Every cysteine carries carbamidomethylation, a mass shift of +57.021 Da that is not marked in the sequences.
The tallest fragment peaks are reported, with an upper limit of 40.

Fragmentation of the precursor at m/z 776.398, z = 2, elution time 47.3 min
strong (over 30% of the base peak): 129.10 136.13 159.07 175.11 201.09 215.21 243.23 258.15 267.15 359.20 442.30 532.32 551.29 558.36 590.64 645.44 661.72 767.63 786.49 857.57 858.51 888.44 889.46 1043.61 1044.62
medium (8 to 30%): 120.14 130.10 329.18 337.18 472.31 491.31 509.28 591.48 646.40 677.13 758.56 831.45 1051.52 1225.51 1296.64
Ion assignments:
y(1)	175.11
y(3)	359.20
y(4)	472.31
y(7)	786.49
y(8)	857.57
y(9)	1043.61
b(2)	243.23
b(4)	509.28
b(4)-H2O	491.31
a(2)	215.21
precursor-H2O 2+	767.63
immonium W	159.07
y(8) isotope	858.51
First choice: EIEHWASNLLPSR (99%)
Mods: none; Explained intensity: 41%; Source protein: Uncharacterized protein (A0A913XZU8); Precursor neutral mass: 1550.781 Da

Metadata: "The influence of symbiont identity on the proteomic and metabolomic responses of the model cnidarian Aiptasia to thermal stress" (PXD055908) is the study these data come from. Biological source: Exaiptasia diaphana. Sample details: material: host tissue fraction (symbionts removed). Proteolysis was carried out with trypsin. Instrument: Orbitrap Fusion Lumos, HCD. Fragment m/z values are accurate only to about 0.5.